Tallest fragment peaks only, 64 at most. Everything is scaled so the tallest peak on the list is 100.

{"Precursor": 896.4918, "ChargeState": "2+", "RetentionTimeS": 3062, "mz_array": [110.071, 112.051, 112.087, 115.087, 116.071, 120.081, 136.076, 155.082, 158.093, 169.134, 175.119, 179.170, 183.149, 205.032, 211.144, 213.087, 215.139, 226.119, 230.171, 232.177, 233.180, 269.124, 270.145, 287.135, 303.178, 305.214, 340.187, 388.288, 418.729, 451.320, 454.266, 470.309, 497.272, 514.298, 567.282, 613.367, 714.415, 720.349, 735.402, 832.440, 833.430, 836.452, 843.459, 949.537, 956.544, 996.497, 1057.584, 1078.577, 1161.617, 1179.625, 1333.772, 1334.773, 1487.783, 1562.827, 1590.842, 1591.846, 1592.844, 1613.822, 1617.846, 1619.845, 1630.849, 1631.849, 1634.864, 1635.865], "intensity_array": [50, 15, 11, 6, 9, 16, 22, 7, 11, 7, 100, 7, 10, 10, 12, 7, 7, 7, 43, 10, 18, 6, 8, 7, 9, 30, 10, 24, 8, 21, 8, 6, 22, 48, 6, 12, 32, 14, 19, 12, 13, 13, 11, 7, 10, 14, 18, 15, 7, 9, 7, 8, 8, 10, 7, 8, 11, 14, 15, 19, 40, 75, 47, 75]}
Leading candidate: (ac)-MEK(tmtpro)TLETVPLER (99%)
Molecular formula: C72[13C]7H135N17[15N]2O25S; Monoisotopic mass: 1790.9773 Da; Intensity explained: 34%; Bonds covered: 7 of 11; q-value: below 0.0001; Protein match: Heterogeneous nuclear ribonucleoproteins A2/B1 (HNRNPA2B1, P22626); Residues: 1-12; Taxon: Homo sapiens; Precursor neutral mass: 1790.969 Da; Residues whose order the peaks leave open: M1-K3, P9-E11
Fragment ions:
* 112.087 = Imm-R-NH3
* 158.093 = y1-NH3+
* 175.119 = y1+
* 287.135 = y2-NH3+
* 305.214 = whole tag
* 340.187 = internal-PLE
* 497.272 = y4-NH3+
* 514.298 = y4+
* 613.367 = y5+
* 714.415 = y6+
* 735.402 = b3+
* 836.452 = b4+
* 843.459 = y7+
* 949.537 = b5+
* 956.544 = y8+
* 1057.584 = y9+
* 1078.577 = b6+
* 1161.617 = b7-H2O+
* 1179.625 = b7+

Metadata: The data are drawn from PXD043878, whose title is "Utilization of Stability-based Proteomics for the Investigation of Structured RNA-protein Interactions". Source species: Homo sapiens. Sample conditions: strain: LNCaP; material: nuclear lysate. Proteins were digested with trypsin. Fragmentation: HCD; instrument: Orbitrap Exploris 480.